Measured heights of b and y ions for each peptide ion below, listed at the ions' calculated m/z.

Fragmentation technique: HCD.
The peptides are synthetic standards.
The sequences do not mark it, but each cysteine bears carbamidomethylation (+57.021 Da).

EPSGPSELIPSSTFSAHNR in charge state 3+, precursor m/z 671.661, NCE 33
175.1190 Th / 7 "y1"
213.6140 Th / 3 "y3^2+"
289.1619 Th / 7 "y2"
292.6486 Th / 2 "y5^2+"
314.1347 Th / 7 "b3"
366.1828 Th / 4 "y6^2+"
371.1561 Th / 2 "b4"
416.7067 Th / 4 "y7^2+"
426.2208 Th / 9 "y3"
460.2227 Th / 5 "y8^2+"
497.2579 Th / 8 "y4"
503.7387 Th / 5 "y9^2+"
552.2651 Th / 64 "y10^2+"
555.2409 Th / 3 "b6"
584.2899 Th / 26 "y5"
608.8071 Th / 7 "y11^2+"
665.3491 Th / 5 "y12^2+"
684.2835 Th / 12 "b7"
731.3583 Th / 19 "y6"
797.3676 Th / 18 "b8"
832.4060 Th / 14 "y7"
910.4517 Th / 11 "b9"
919.4380 Th / 21 "y8"
1006.4701 Th / 25 "y9"
1103.5228 Th / 100 "y10"
1216.6069 Th / 3 "y11"
1329.6909 Th / 2 "y12"

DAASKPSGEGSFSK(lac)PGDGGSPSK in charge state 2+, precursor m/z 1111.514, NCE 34
147.1128 Th / 84 "y1"
187.0713 Th / 43 "b2"
234.1448 Th / 100 "y2"
258.1085 Th / 53 "b3"
570.2882 Th / 34 "b6"
1379.6438 Th / 38 "y14"
1508.6864 Th / 51 "y15"

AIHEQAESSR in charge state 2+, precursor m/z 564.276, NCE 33
175.1190 Th / 17 "y1"
185.1284 Th / 6 "b2"
322.1874 Th / 26 "b3"
472.2150 Th / 100 "y8^2+"
806.3639 Th / 60 "y7"
943.4228 Th / 15 "y8"

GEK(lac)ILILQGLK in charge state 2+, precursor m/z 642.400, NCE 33
147.1128 Th / 27 "y1"
187.0713 Th / 15 "b2"
260.1969 Th / 7 "y2"
317.2183 Th / 20 "y3"
387.1874 Th / 78 "b3"
445.2769 Th / 21 "y4"
500.2715 Th / 10 "b4"
558.3610 Th / 36 "y5"
613.3555 Th / 8 "b5"
671.4450 Th / 32 "y6"
784.5291 Th / 100 "y7"
897.6132 Th / 61 "y8"
1097.7292 Th / 9 "y9"

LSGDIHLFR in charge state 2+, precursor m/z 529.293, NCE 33
175.1190 Th / 23 "y1"
201.1234 Th / 19 "b2"
258.1448 Th / 1 "b3"
286.6688 Th / 42 "y4^2+"
312.1610 Th / 7 "b6^2+"
343.2108 Th / 14 "y5^2+"
373.1718 Th / 13 "b4"
435.2714 Th / 44 "y3"
486.2558 Th / 1 "b5"
572.3303 Th / 100 "y4"
623.3148 Th / 4 "b6"
685.4144 Th / 59 "y5"
883.4672 Th / 1 "b8"

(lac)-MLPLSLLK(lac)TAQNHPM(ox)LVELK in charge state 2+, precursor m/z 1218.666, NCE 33
147.1128 Th / 30 "y1"
204.0689 Th / 28 "b1"
260.1969 Th / 31 "y2"
317.1530 Th / 92 "b2"
389.2395 Th / 44 "y3"
414.2057 Th / 100 "b3"
488.3079 Th / 14 "y4"
527.2898 Th / 70 "b4"
614.3218 Th / 34 "b5"
727.4059 Th / 19 "b6"
840.4899 Th / 30 "b7"
845.4801 Th / 98 "y7"
982.5390 Th / 23 "y8"
1060.5928 Th / 16 "y18^2+"
1096.5819 Th / 27 "y9"
1295.6776 Th / 42 "y11"
1396.7253 Th / 65 "y12"
1596.8414 Th / 45 "y13"
1709.9254 Th / 21 "y14"

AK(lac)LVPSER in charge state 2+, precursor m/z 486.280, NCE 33
175.1190 Th / 12 "y1"
244.6268 Th / 2 "y4^2+"
272.1605 Th / 60 "b2"
304.1616 Th / 1 "y2"
385.2445 Th / 24 "b3"
391.1936 Th / 2 "y3"
450.7611 Th / 2 "y7^2+"
484.3130 Th / 1 "b4"
488.2463 Th / 73 "y4"
587.3148 Th / 43 "y5"
700.3988 Th / 100 "y6"
797.4404 Th / 1 "b7"
900.5149 Th / 1 "y7"

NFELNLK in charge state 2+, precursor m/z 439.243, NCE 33
147.1128 Th / 65 "y1"
260.1969 Th / 40 "y2"
262.1186 Th / 10 "b2"
374.2398 Th / 43 "y3"
391.1612 Th / 7 "b3"
487.3239 Th / 100 "y4"
504.2453 Th / 5 "b4"
616.3665 Th / 64 "y5"
763.4349 Th / 15 "y6"

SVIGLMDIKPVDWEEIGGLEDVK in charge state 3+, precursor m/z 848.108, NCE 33
147.1128 Th / 29 "y1"
187.1077 Th / 66 "b2"
246.1812 Th / 33 "y2"
300.1918 Th / 12 "b3"
302.1711 Th / 4 "y5^2+"
357.2133 Th / 34 "b4"
361.2082 Th / 12 "y3"
470.2973 Th / 8 "b5"
490.2508 Th / 15 "y4"
603.3348 Th / 6 "y5"
660.3563 Th / 22 "y6"
716.3647 Th / 8 "b7"
717.3777 Th / 100 "y7"
793.3909 Th / 3 "y14^2+"
830.4618 Th / 34 "y8"
857.4384 Th / 15 "y15^2+"
913.9803 Th / 7 "y16^2+"
959.5044 Th / 27 "y9"
971.4938 Th / 12 "y17^2+"
1037.0140 Th / 6 "y18^2+"
1088.5470 Th / 20 "y10"
1178.6089 Th / 7 "y21^2+"
1268.6919 Th / 9 "b12"
1274.6263 Th / 14 "y11"
1389.6532 Th / 18 "y12"
1454.7712 Th / 3 "b13"
1585.7744 Th / 59 "y14"
1713.8694 Th / 8 "y15"

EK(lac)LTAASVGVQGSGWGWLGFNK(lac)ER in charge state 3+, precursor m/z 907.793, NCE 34
175.1190 Th / 100 "y1"
304.1616 Th / 17 "y2"
330.1660 Th / 36 "b2"
504.2776 Th / 20 "y3"
618.3206 Th / 17 "y4"
765.3890 Th / 15 "y5"
822.4105 Th / 60 "y6"
935.4945 Th / 40 "y7"
1054.0214 Th / 86 "y19^2+"
1178.5953 Th / 58 "y9"

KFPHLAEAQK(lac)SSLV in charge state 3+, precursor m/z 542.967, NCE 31
118.0863 Th / 100 "y1"
231.1703 Th / 45 "y2"
255.6448 Th / 1 "b4^2+"
276.1707 Th / 21 "b2"
318.2024 Th / 4 "y3"
347.7054 Th / 4 "b6^2+"
402.7267 Th / 4 "y7^2+"
405.2344 Th / 7 "y4"
412.2267 Th / 37 "b7^2+"
447.7452 Th / 13 "b8^2+"
502.7666 Th / 3 "y9^2+"
510.2823 Th / 28 "b4"
511.7745 Th / 40 "b9^2+"
605.3505 Th / 1 "y5"
611.8326 Th / 86 "b10^2+"
623.3664 Th / 11 "b5"
655.3486 Th / 31 "b11^2+"
676.3644 Th / 19 "y12^2+"
694.4035 Th / 25 "b6"
698.8646 Th / 8 "b12^2+"
733.4091 Th / 5 "y6"
755.4066 Th / 33 "b13^2+"
823.4461 Th / 16 "b7"
894.4832 Th / 23 "b8"
1004.5259 Th / 1 "y9"
1022.5418 Th / 21 "b9"